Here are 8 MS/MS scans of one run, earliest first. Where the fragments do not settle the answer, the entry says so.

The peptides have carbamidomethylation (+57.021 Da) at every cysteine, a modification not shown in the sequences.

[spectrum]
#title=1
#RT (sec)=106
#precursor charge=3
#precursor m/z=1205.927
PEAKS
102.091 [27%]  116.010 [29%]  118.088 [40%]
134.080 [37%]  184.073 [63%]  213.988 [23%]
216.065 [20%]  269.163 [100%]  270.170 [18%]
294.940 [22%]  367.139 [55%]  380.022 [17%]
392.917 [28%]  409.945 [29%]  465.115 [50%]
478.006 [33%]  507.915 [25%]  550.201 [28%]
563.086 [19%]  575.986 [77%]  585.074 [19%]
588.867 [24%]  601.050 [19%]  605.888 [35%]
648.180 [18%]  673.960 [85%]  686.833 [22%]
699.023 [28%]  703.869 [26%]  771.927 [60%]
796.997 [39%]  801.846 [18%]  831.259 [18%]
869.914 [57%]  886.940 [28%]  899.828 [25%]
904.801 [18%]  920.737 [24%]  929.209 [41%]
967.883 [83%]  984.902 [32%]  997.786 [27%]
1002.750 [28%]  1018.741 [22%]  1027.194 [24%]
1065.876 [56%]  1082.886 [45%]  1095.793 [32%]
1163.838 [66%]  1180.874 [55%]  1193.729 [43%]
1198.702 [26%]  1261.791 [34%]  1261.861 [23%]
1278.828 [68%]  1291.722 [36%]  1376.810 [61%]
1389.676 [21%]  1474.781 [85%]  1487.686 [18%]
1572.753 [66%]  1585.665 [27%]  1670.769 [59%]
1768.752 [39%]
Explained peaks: none made
Interpretation: no reliable match

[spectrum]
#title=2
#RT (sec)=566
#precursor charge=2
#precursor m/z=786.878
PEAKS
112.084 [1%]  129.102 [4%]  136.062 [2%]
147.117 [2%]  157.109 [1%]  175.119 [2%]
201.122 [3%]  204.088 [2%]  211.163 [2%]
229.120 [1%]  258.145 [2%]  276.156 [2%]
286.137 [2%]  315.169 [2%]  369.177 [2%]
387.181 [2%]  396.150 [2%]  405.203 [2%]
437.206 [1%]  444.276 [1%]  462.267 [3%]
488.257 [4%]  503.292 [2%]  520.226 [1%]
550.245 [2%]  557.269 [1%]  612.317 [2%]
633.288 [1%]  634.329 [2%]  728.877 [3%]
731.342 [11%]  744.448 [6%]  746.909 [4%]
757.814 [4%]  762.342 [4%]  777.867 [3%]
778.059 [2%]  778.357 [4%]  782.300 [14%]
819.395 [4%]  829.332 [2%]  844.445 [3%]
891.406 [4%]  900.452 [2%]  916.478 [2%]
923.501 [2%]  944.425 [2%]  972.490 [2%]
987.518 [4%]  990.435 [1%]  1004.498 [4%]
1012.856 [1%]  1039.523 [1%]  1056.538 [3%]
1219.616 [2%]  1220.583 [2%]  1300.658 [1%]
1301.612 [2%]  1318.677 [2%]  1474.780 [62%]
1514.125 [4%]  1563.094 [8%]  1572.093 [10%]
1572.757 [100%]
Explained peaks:
y1 +R	175.119
y4 +TLN	503.292
y6 +IQ	744.448
y8 +GD	916.478
y9 +A	987.518
b7	829.332
y1-H2O	157.109
y10-H3PO4	1056.538
y11-H3PO4	1219.616
y12-H3PO4	1318.677
b4-H3PO4	488.257
b7-H3PO4	731.342
b8-H3PO4	844.445
b9-H3PO4	972.490
b12-H3PO4	1300.658
parent-H2O^2	777.867
parent-NH3^2	778.357
parent	1572.757
Interpretation: RVYS(ph)AGDIQTLNR
Certainty: more likely than not

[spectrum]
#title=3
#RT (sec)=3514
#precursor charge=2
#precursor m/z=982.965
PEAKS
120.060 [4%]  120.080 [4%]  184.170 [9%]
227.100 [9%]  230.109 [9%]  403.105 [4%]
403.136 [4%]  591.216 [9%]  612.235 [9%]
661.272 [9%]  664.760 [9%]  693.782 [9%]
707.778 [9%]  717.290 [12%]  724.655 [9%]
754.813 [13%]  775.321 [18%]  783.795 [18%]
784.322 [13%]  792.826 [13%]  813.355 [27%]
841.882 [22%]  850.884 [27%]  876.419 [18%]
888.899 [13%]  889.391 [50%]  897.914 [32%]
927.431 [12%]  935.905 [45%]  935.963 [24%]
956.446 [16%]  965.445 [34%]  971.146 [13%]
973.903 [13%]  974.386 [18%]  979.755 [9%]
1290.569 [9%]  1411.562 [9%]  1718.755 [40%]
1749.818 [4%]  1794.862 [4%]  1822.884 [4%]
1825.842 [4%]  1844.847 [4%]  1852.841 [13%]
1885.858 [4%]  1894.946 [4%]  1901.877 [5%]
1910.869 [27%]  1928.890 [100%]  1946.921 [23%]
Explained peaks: none made
Interpretation: none found

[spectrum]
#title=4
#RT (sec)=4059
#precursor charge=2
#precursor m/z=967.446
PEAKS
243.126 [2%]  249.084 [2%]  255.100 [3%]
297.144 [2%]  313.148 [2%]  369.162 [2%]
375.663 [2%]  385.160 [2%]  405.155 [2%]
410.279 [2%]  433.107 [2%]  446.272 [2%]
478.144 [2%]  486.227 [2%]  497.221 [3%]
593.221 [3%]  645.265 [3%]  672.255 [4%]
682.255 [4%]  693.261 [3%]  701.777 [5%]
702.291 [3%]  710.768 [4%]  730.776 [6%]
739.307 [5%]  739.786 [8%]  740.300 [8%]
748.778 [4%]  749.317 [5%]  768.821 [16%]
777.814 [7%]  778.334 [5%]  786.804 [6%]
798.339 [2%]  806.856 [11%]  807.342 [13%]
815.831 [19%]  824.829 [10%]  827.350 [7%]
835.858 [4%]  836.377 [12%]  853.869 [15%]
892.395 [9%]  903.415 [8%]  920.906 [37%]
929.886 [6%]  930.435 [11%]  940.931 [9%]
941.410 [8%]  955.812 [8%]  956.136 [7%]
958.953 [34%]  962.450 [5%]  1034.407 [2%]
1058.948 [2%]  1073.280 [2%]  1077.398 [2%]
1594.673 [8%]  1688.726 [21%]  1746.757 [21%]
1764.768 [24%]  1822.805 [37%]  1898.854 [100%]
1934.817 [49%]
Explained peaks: none made
Interpretation: not identified

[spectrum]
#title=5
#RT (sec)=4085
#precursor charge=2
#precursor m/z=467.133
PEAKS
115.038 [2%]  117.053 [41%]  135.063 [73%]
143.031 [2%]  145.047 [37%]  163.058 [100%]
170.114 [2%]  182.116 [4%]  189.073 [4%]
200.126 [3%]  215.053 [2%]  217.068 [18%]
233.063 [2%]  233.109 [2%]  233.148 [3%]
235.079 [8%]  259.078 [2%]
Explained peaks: none made
Interpretation: unidentified

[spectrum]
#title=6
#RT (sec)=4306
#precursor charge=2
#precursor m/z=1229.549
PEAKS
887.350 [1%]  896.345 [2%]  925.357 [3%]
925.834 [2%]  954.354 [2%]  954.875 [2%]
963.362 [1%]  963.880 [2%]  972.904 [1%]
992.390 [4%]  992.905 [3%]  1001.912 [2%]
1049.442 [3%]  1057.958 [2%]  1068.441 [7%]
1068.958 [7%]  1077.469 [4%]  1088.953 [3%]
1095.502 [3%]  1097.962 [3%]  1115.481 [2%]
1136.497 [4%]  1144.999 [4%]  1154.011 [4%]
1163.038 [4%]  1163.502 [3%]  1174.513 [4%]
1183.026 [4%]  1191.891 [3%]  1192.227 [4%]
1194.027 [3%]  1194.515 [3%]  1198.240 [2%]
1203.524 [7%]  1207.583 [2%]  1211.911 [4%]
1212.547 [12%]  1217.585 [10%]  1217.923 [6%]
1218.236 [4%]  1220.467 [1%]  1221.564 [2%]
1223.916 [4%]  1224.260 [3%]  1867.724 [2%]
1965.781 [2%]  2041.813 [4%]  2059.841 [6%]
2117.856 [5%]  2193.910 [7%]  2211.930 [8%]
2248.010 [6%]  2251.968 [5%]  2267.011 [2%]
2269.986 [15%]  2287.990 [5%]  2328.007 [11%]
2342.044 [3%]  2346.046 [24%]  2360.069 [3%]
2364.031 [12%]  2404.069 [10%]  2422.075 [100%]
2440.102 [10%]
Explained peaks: none made
Interpretation: unidentified

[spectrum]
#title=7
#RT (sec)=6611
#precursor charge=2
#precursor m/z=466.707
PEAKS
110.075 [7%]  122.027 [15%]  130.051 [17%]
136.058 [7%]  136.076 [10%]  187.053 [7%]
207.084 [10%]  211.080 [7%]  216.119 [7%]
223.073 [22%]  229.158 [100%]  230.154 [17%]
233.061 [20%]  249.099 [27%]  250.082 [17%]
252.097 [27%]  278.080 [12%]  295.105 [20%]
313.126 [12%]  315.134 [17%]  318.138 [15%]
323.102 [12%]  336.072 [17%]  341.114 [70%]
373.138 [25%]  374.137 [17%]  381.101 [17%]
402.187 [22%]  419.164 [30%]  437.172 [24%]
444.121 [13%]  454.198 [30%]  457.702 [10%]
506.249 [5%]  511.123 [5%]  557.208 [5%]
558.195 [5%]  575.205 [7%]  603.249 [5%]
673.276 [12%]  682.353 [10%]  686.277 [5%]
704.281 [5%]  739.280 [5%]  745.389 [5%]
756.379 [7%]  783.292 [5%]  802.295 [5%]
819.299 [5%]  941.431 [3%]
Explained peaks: none made
Interpretation: unassigned

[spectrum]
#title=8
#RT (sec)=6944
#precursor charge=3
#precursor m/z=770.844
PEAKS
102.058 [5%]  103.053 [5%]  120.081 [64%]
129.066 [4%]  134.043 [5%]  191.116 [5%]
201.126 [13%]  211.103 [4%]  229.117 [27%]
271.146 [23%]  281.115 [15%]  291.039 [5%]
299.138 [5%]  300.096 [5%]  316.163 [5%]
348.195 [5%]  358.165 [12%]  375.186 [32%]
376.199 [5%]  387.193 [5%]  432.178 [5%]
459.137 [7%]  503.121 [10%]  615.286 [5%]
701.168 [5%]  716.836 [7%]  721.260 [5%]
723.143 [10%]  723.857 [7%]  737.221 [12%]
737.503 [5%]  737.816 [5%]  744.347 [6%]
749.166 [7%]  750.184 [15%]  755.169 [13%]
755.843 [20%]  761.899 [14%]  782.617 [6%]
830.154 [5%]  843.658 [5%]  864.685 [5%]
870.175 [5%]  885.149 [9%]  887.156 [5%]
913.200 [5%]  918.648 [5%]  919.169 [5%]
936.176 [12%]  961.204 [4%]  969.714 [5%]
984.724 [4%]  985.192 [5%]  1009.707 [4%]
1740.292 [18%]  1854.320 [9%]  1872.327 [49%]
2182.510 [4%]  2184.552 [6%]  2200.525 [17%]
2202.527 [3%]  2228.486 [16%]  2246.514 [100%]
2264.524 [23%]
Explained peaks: none made
Interpretation: unknown

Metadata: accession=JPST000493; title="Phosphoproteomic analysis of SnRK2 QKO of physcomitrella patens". Sample details: organism: Physcomitrella patens. The digesting enzyme was trypsin. Spectra from TripleTOF 5600.